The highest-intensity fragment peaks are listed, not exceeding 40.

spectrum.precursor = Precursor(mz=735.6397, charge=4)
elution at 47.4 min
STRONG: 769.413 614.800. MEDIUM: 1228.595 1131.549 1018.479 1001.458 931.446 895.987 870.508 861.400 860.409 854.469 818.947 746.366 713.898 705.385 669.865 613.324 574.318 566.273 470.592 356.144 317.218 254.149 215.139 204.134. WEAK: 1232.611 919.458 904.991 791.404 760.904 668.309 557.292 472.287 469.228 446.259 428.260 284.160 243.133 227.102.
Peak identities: 769.413: b14²⁺, 1018.479: y10, 669.865: b12²⁺, 613.324: b11²⁺, 705.385: b13²⁺, 860.409: y8, 204.134: y2, 746.366: y7, 931.446: y9, 818.947: b15²⁺, 895.987: b17-H2O²⁺, 215.139: internal TI, 870.508: b8, 317.218: y3, 356.144: internal PEE, 470.592: b13³⁺, 854.469: b16²⁺, 1001.458: y10-NH3, 574.318: y5, 1232.611: y12, 472.287: b4, 904.991: b17²⁺, 760.904: b14-NH3²⁺, 557.292: y5-NH3, 446.259: y4, 227.102: internal PE, 243.133: internal EI, 469.228: internal PEEI
Peptide: KQSKPVTTPEEIAQVATISANGDQEIGK [very high]
Modified residues: none | Formula: C125H211N35O46 | Mass error: +1.7 ppm | Explained intensity: 60% | Source protein: 60 kDa heat shock protein, mitochondrial (hspd1.L, A0A1L8EX90) | Location: 157-184 | Taxon: Xenopus laevis

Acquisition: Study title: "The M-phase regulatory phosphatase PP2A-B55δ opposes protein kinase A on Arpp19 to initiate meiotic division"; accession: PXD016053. Organism: Xenopus laevis. The study asks which phosphatase dephosphorylates Arpp19 at serine 109 to release Xenopus oocytes from prophase arrest in response to progesterone, and identifies PP2A-B55δ. Proteomic analysis by LC-MS/MS was used in support of this work. The peptides result from digestion with trypsin. Mass spectrometer used: Q Exactive Plus.